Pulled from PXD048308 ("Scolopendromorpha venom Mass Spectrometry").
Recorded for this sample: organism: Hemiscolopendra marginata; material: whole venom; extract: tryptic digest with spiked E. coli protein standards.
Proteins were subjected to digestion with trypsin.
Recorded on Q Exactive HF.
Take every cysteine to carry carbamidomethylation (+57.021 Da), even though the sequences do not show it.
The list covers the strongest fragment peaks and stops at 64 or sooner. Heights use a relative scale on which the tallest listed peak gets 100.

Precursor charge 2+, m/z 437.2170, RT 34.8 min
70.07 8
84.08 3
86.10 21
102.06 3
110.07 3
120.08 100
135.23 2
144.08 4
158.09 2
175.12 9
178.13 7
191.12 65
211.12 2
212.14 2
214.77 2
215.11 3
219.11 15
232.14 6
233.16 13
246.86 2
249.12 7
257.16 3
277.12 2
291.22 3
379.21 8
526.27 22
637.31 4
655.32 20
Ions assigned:
- y1 +R, 175.12
- y2 +G, 232.14
- y3 +F, 379.21
- y4 +F, 526.27
- y5 +E, 655.32
- b2 +AF, 219.11
- y1-17, 158.09
- y2-17, 215.11
- y5-18, 637.31
- a2, 191.12
- internal FE-28, 249.12
- internal FE, 277.12
- immonium E, 102.06
- immonium F, 120.08
Rank 1: AFEFFGR
ID confidence: 99%
Modifications: none | Molecular formula: C43H56N10O10 | Calculated monoisotopic mass: 872.4181 Da | Error: +1.6 ppm | Bonds covered: 5 of 6 | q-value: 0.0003 | Precursor neutral mass: 872.419 Da | Order not fixed by the main ion series: A1-F2